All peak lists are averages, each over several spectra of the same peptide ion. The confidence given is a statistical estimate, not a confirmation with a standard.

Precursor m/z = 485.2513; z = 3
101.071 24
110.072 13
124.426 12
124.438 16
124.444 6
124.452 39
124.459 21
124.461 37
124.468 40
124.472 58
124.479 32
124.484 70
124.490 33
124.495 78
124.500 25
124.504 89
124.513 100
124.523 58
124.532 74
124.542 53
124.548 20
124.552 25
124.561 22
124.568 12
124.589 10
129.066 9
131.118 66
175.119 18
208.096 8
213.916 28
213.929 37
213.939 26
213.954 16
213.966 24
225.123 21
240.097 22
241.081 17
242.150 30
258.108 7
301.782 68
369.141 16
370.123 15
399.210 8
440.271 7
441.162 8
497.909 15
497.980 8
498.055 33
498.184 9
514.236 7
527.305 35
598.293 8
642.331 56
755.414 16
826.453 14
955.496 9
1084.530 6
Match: LQQEEAIDSHRK
Assignment confidence: 0.90
Chemical formula: C60H100N20O22; Backbone bonds with an ion: 8 of 11; Protein's organism: Escherichia coli; Order not shown by the fragments: L1-Q2, H10-K12
Ions assigned: {"101.071": "imm Q", "110.072": "imm H", "225.123": "b2-NH3+", "242.150": "b2+", "440.271": "y3+", "527.305": "y4+", "598.293": "y10-NH3++", "642.331": "y5+", "755.414": "y6+", "826.453": "y7+", "955.496": "y8+", "1084.530": "y9+"}

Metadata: Source species: Escherichia coli. Dissociation method: HCD.